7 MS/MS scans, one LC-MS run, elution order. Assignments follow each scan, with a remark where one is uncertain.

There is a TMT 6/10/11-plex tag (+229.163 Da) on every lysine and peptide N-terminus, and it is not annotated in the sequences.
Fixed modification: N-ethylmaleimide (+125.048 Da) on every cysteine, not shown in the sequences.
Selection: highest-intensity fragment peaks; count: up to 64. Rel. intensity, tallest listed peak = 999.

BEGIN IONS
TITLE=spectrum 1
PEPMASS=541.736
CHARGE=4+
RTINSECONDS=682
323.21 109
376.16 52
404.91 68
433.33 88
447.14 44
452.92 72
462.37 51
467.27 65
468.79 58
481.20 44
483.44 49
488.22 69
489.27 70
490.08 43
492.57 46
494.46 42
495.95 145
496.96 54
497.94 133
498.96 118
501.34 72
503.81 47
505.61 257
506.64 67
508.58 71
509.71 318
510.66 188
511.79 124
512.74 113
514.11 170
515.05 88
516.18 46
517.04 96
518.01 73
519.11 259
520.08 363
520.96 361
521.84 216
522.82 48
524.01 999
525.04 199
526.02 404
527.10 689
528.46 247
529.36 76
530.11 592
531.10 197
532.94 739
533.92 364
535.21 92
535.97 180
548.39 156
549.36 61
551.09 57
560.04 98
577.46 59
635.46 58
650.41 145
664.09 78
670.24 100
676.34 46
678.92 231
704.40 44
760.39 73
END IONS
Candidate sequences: no peptide assigned

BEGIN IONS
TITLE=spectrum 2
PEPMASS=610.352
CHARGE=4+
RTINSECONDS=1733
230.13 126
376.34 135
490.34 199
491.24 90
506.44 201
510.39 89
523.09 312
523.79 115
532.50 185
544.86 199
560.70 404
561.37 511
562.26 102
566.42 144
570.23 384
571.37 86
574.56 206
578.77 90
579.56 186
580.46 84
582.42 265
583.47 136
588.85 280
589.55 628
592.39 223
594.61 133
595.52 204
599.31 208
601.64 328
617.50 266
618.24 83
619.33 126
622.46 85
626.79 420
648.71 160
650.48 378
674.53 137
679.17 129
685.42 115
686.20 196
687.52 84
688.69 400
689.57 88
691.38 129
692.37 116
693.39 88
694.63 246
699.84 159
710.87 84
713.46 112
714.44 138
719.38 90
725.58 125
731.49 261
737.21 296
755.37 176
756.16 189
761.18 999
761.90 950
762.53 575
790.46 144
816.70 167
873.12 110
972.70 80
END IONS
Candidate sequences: unknown

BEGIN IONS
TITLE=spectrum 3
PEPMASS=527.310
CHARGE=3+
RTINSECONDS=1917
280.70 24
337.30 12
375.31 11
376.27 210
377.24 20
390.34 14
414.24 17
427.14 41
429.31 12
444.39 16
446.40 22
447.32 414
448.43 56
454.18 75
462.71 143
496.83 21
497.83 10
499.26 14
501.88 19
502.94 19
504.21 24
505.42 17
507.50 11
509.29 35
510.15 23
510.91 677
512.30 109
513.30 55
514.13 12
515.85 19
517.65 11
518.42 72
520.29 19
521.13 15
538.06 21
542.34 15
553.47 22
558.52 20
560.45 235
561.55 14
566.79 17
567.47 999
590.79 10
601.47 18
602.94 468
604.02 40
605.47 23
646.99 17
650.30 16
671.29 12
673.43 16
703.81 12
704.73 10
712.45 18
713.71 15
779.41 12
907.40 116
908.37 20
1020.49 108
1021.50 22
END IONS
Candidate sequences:
- QEYEQLIAK 90%
Identified fragments: 567.47 (b7 2+); 510.91 (b6 2+); 602.94 (b8 2+); 447.32 (y2); 560.45 (y3); 376.27 (y1); 907.40 (b5); 1020.49 (b6); 454.18 (b5 2+); 448.43 (y2 isotope); 280.70 (y3 2+); 1021.50 (b6 isotope); 558.52 (b7-H2O 2+); 908.37 (b5 isotope); 377.24 (y1 isotope); 561.55 (y3 isotope)

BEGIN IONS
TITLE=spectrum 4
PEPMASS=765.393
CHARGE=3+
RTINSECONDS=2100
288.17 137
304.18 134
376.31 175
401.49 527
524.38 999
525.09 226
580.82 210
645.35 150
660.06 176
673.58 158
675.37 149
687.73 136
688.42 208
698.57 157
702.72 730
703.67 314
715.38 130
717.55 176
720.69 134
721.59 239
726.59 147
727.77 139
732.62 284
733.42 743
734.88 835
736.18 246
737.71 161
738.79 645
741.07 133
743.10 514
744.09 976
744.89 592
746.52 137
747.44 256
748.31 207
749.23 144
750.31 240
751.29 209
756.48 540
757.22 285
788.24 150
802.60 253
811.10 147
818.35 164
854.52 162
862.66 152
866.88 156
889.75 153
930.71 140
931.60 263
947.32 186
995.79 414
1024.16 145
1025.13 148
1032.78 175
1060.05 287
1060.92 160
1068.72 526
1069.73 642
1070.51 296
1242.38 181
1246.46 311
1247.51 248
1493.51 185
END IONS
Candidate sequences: unknown

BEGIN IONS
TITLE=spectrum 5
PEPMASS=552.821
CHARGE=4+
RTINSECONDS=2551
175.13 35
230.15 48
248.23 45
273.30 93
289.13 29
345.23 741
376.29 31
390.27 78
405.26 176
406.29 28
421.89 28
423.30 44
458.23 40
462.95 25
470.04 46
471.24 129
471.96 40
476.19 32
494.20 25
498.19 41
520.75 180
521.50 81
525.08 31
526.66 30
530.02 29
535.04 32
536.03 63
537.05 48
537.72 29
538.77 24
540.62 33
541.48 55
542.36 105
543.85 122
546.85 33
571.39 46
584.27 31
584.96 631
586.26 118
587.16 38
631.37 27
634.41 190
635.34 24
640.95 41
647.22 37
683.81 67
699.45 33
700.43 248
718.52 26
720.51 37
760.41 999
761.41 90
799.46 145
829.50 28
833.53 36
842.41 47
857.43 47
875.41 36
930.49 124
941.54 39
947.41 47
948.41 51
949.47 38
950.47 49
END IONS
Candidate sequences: none found

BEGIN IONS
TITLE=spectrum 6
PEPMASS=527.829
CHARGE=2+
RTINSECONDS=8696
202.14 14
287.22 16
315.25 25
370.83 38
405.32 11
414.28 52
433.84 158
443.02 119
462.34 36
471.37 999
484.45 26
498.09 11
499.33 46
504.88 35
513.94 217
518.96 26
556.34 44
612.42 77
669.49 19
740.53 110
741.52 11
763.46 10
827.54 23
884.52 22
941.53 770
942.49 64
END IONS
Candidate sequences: unidentified

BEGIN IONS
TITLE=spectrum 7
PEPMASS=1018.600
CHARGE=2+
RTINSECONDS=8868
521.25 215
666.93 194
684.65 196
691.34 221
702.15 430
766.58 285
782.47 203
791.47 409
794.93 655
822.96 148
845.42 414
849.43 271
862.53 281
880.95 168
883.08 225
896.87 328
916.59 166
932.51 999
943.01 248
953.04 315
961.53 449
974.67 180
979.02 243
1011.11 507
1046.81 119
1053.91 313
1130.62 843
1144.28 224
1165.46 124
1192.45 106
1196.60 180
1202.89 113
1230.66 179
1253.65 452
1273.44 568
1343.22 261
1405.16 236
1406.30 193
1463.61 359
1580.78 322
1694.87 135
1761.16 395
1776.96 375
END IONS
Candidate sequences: no reliable match

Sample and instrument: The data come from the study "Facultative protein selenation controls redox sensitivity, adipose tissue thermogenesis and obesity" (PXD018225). Source species: Mus musculus. The study developed a mass spectrometric method to detect selenium incorporated into proteins in place of sulfur, focusing on thermogenic adipose tissue in mice. It examined facultative selenocysteine incorporation at cysteine sites such as UCP1 C253 and the effect of dietary selenium supplementation. Digestion enzyme: trypsin. Measured on LTQ Orbitrap Velos (CID). Fragment tolerance: 0.5 m/z.